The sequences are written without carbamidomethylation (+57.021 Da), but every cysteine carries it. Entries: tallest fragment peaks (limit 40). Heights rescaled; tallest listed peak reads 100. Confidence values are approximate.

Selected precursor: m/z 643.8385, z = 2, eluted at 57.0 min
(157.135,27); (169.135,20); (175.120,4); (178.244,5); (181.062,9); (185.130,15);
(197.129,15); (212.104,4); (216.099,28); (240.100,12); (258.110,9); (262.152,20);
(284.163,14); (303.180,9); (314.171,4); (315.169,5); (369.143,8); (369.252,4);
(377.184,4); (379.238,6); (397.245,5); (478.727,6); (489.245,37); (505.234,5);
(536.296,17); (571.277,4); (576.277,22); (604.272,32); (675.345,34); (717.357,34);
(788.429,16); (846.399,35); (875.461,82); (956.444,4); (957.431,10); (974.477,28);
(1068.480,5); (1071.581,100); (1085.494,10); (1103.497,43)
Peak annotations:
ion	m/z
y1 +R	175.120
y2 +S	262.152
y3 +D	377.184
y4 +Q	505.234
y5 +A	576.277
y6 +V	675.345
y7 +I	788.429
y8 +S	875.461
y10 +PV	1071.581
y10++	536.296
b2 +SQ	216.099
int PV-CO	169.135
int PV	197.129
int PVS	284.163
int PVSI	397.245
Peptide matches: {"SQPVSIVAQDSR": 0.99}
Modifications: none; Monoisotopic mass: 1285.6626 Da; Share of listed intensity explained: 52%; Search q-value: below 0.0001
Likely interfering peptide: AIEQELDGEQR, charge 2, m/z 644.31; its peaks: b2 185.130, y2 303.180, b3 314.171, y4 489.245, b5 571.277, y5 604.272, y6 717.357, y7 846.399, y9 1103.497

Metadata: Organism: Caenorhabditis elegans. Sample conditions: material: whole body; genotype: wild type; treatment: Escherichia coli OP50 (control); time: 12 h post L4 (young adult); medium: peptone-free medium plates. Digestion protease: trypsin. The spectra come from Orbitrap Fusion Lumos, and fragmentation was by HCD.